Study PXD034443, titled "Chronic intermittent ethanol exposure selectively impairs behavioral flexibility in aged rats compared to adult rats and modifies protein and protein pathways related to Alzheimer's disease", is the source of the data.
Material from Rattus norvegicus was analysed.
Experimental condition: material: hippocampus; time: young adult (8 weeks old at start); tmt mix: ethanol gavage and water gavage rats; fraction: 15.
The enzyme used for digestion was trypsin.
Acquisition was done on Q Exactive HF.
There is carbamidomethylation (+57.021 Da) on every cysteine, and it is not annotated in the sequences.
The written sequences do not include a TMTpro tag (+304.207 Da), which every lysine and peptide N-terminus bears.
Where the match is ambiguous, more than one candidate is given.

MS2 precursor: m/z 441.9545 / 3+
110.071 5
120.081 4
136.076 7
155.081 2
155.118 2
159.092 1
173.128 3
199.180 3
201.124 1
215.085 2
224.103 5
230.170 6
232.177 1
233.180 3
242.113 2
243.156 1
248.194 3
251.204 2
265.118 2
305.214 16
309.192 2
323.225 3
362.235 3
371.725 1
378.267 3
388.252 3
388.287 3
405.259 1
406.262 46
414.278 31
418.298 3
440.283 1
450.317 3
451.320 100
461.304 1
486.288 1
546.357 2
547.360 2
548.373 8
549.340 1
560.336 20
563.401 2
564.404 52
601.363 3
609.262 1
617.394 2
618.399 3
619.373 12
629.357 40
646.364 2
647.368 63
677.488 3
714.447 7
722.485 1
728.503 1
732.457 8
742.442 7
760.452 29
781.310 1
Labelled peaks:
- 155.081: int(PG)
- 173.128: int(SL-CO)
- 201.124: int(SL)
- 224.103: int(PGS-H2O)
- 242.113: int(PGS)
- 305.214: tag ion
- 378.267: a1
- 406.262: b1
- 451.320: y1
- 560.336: b3
- 564.404: y2
- 619.373: a4
- 629.357: b4-H2O
- 647.368: b4
- 677.488: y3
- 732.457: a5
- 742.442: b5-H2O
- 760.452: b5
Likeliest peptide: TPGSLLK [0.98]
Mods: only the fixed ones
Share of listed intensity explained: 75%
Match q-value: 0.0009
Neutral mass: 1322.842 Da
Residues whose order the peaks leave open: P2-G3